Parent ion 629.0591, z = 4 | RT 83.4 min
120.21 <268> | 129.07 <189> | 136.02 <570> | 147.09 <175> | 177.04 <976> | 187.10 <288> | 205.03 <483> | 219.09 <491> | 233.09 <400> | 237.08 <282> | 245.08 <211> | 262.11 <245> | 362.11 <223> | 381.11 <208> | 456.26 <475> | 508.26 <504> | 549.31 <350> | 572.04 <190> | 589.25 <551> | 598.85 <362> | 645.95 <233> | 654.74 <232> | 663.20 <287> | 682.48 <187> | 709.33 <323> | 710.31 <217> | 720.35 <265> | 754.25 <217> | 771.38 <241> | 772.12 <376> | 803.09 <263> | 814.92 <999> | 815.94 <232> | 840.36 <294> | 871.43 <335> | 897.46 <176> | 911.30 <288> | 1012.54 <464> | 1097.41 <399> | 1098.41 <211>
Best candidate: GFGFVTYLSTDEVDAAMTARPHK
Probability: 99%
Next best: nothing close
Modifications: none
Monoisotopic mass: 2512.2057 Da
Error: +0.6 ppm
Cleavages seen: 14 of 22
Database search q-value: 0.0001
Neutral mass: 2512.207 Da
Peak labels:
120.21 → Imm-F
129.07 → y1-H2O
136.02 → Imm-Y
147.09 → y1
177.04 → a2
187.10 → b2-H2O
205.03 → b2
262.11 → b3
381.11 → y3
456.26 → y8^2
508.26 → b5
549.31 → y10^2
598.85 → y11^2
654.74 → y12-NH3^2 or y12-H2O^2
663.20 → y12^2
709.33 → y6
754.25 → b7-H2O
771.38 → y14^2
772.12 → b7
814.92 → y15^2
840.36 → y7
871.43 → y16^2
911.30 → y8
1097.41 → y10
1098.41 → y10+i

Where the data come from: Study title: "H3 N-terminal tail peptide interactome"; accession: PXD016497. Sample species: Xenopus laevis. Conditions of this sample: material: egg extract; extract: biotinylated H3.3 N-terminal tail peptide pull-down, streptavidin beads. Protein digestion was performed with trypsin. Run on Orbitrap Fusion, fragmented with HCD. Expect fragment mass errors of up to 0.5 m/z.